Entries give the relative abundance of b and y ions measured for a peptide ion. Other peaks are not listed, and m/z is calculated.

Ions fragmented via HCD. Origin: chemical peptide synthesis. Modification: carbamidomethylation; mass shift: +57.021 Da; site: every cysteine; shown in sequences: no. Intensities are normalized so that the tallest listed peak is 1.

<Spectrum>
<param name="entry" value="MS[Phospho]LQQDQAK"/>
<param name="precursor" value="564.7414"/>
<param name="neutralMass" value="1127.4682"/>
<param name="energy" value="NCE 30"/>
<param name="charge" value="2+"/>
<mz>147.113 218.150 299.046 346.208 415.722 461.235 589.294 717.353 830.437 997.435</mz>
<y>0.570 0.200 0.170 0.240 0.130 0.490 0.910 1.000 0.300 0.120</y>
<assignment>"y1" "y2" "b2" "y3" "y7^2" "y4" "y5" "y6" "y7" "y8"</assignment>
</Spectrum>

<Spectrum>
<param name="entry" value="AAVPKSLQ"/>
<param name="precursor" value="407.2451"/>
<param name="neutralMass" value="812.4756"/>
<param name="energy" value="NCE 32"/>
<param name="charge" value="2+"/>
<mz>143.081 147.076 242.150 260.160 286.674 339.203 347.193 475.287 554.330 572.340 671.409</mz>
<y>0.310 0.230 0.050 0.040 0.200 0.050 0.060 0.120 0.050 1.000 0.100</y>
<assignment>"b2" "y1" "b3" "y2" "y5^2" "b4" "y3" "y4" "b6" "y5" "y6"</assignment>
</Spectrum>

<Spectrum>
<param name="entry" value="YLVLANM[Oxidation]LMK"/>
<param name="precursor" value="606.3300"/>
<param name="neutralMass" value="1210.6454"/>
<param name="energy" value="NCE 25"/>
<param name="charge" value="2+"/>
<mz>147.113 277.155 278.153 376.223 391.237 418.722 468.256 489.307 524.798 538.273 560.344 652.316 723.353 836.437 935.505 1048.589</mz>
<y>0.127 1.000 0.099 0.324 0.028 0.028 0.127 0.042 0.014 0.028 0.028 0.155 0.479 0.662 0.887 0.042</y>
<assignment>"y1" "b2" "y2" "b3" "y3" "y7^2" "y8^2" "b4" "y9^2" "y4" "b5" "y5" "y6" "y7" "y8" "y9"</assignment>
</Spectrum>

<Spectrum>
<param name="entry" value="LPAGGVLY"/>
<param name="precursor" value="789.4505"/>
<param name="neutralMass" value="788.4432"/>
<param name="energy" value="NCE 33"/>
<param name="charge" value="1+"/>
<mz>182.081 211.144 282.181 295.165 339.203 396.224 495.293 608.377 676.366</mz>
<y>0.030 0.160 0.100 0.110 0.080 0.290 1.000 0.200 0.240</y>
<assignment>"y1" "b2" "b3" "y2" "b4" "b5" "b6" "b7" "y7"</assignment>
</Spectrum>

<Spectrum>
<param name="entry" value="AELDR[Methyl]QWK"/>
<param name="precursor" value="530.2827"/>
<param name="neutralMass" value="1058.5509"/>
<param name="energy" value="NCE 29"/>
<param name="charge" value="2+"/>
<mz>147.113 201.087 314.171 316.187 333.192 373.701 429.198 430.243 457.230 461.251 494.764 599.315 631.367 727.373 746.394 859.478 913.453 988.521</mz>
<y>0.420 0.760 0.040 0.110 0.230 0.030 0.070 1.000 0.020 0.040 0.460 0.120 0.400 0.510 0.440 0.890 0.750 0.070</y>
<assignment>"y1" "b2" "b3" "y4^2" "y2" "y5^2" "b4" "y6^2" "b7^2" "y3" "y7^2" "b5" "y4" "b6" "y5" "y6" "b7" "y7"</assignment>
</Spectrum>

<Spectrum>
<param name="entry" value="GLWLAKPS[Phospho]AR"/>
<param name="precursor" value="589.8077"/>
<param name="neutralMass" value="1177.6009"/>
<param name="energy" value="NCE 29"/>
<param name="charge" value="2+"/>
<mz>171.113 175.119 246.156 357.192 411.715 413.154 470.276 504.755 510.207 541.313 561.297 638.302 709.339 822.423 1008.503</mz>
<y>0.020 0.050 0.080 0.280 0.030 0.020 0.100 0.100 0.030 1.000 0.020 0.060 0.170 0.100 0.040</y>
<assignment>"b2" "y1" "y2" "b3" "y7^2" "y3" "b4" "y8^2" "y4" "b5" "y9^2" "y5" "y6" "y7" "y8"</assignment>
</Spectrum>

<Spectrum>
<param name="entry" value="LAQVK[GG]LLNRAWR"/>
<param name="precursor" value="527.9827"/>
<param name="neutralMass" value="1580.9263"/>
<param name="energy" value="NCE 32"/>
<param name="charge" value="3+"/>
<mz>175.119 185.128 313.187 351.693 361.198 408.235 412.255 432.235 464.777 585.846 635.381 699.410 734.928</mz>
<y>0.060 0.130 0.070 0.020 0.020 0.040 0.010 0.010 0.100 0.360 0.620 1.000 0.780</y>
<assignment>"y1" "b2" "b3" "y5^2" "y2" "y6^2" "b4" "y3" "y7^2" "y8^2" "y9^2" "y10^2" "y11^2"</assignment>
</Spectrum>

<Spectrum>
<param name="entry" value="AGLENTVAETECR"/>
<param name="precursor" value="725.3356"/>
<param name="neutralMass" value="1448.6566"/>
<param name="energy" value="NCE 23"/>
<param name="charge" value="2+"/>
<mz>175.119 242.150 335.150 371.193 464.192 485.235 565.240 586.283 604.764 661.306 685.352 689.817 694.282 756.389 765.320 864.388 885.431 965.436 986.479 1079.479 1115.521 1208.521</mz>
<y>0.050 0.110 0.090 0.160 0.090 0.100 0.240 0.120 0.080 0.060 0.160 0.020 0.310 0.050 1.000 0.430 0.050 0.200 0.020 0.290 0.010 0.080</y>
<assignment>"y1" "b3" "y2" "b4" "y3" "b5" "y4" "b6" "y10^2" "y11^2" "b7" "y12^2" "y5" "b8" "y6" "y7" "b9" "y8" "b10" "y9" "b11" "y10"</assignment>
</Spectrum>

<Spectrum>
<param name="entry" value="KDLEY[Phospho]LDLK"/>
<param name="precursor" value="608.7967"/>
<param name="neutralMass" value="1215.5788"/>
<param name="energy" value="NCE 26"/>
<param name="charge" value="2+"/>
<mz>147.113 244.129 260.197 357.213 375.224 479.202 486.256 487.236 488.308 729.286 731.338 842.370 860.380 957.396 973.464 1070.481 1088.491</mz>
<y>0.220 0.100 0.930 0.060 0.050 0.030 0.040 0.020 0.040 0.050 0.100 0.080 0.110 1.000 0.280 0.200 0.480</y>
<assignment>"y1" "b2" "y2" "b3" "y3" "b7^2" "b4" "y7^2" "y4" "b5" "y5" "b6" "y6" "b7" "y7" "b8" "y8"</assignment>
</Spectrum>

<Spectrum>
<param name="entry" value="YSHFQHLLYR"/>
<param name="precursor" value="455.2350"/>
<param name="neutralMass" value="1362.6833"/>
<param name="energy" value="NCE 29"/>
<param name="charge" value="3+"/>
<mz>175.119 251.103 282.679 338.182 351.208 388.162 400.677 415.238 451.266 457.219 488.772 557.301 564.350 600.817 663.289 701.409 800.347 829.468 976.536</mz>
<y>0.240 0.140 0.020 0.300 0.250 0.070 0.200 0.030 1.000 0.080 0.350 0.690 0.730 0.620 0.090 0.390 0.150 0.260 0.350</y>
<assignment>"y1" "b2" "y4^2" "y2" "y5^2" "b3" "b6^2" "y6^2" "y3" "b7^2" "y7^2" "y8^2" "y4" "y9^2" "b5" "y5" "b6" "y6" "y7"</assignment>
</Spectrum>

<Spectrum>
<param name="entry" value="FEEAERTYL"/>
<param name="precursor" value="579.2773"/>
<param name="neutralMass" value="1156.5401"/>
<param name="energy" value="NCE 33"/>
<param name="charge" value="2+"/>
<mz>132.102 277.118 295.165 406.161 552.314 681.357 752.394 762.342 881.436 1010.479 1026.453</mz>
<y>0.060 0.310 0.020 0.050 0.080 0.140 0.370 0.040 1.000 0.310 0.020</y>
<assignment>"y1" "b2" "y2" "b3" "y4" "y5" "y6" "b6" "y7" "y8" "b8"</assignment>
</Spectrum>

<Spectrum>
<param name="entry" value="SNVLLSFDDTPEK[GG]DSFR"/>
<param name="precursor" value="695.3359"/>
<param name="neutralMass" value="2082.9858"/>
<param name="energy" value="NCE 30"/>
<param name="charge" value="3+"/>
<mz>175.119 202.082 301.151 322.187 409.219 414.235 496.743 524.246 527.319 547.267 604.781 662.294 735.828 766.384 779.344 835.886 892.429 895.427 941.963 992.480 1093.527 1208.554 1323.581 1470.650 1557.682</mz>
<y>0.040 1.000 0.570 0.020 0.120 0.120 0.320 0.110 0.030 0.090 0.030 0.080 0.090 0.080 0.200 0.150 0.080 0.040 0.020 0.600 0.120 0.080 0.090 0.030 0.040</y>
<assignment>"y1" "b2" "b3" "y2" "y3" "b4" "y7^2" "y4" "b5" "y8^2" "y9^2" "y10^2" "y11^2" "y5" "y12^2" "y13^2" "y14^2" "y6" "y15^2" "y7" "y8" "y9" "y10" "y11" "y12"</assignment>
</Spectrum>